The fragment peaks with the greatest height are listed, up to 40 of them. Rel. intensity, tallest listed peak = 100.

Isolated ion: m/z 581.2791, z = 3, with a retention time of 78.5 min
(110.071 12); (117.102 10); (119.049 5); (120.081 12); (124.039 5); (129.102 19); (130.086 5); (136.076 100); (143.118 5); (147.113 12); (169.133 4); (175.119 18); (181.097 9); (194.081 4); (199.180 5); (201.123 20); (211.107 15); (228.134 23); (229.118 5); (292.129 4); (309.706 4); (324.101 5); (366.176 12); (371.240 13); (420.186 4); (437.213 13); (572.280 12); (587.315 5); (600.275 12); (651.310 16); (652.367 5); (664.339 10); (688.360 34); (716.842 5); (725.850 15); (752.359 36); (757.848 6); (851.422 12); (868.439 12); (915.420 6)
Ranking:
1) VQPPAGNYYTTDM[+15.9949]LR 0.90
Modifications: oxidation on M13 | Formula: C76H116N20O25S | Monoisotopic mass: 1740.8141 Da | Precursor error: +0.8 ppm | Share of listed intensity explained: 63% | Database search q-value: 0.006 | Neutral mass: 1740.815 Da
Peak labels: imm(Y) = 136.076, y1 = 175.119, b2-NH3 = 211.107, b2 = 228.134, y3-CH4SO = 371.240, int(PPAGN) = 437.213, y5-CH4SO = 587.315, int(PPAGNY) = 600.275, y5 = 651.310, b7 = 664.339, y6-CH4SO = 688.360, y13-CH4SO++ = 725.850, y6 = 752.359, y13++ = 757.848, y7-CH4SO = 851.422, y7 = 915.420

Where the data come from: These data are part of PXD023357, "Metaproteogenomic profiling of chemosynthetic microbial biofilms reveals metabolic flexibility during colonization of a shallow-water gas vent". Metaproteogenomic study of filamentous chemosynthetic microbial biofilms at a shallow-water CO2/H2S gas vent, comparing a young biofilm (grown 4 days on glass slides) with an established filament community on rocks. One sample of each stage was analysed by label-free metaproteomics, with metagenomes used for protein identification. Sample conditions: organism: microbial mat metagenome (Epsilon- and Gammaproteobacteria); material: filamentous microbial biofilm; setting: shallow-water marine gas vent, about 3 m depth; extract: total protein, Laemmli buffer and urea, in-gel trypsin digest; method: label-free nanoLC-MS/MS, C18, Q Exactive HF, data-dependent acquisition. Proteins were digested with trypsin.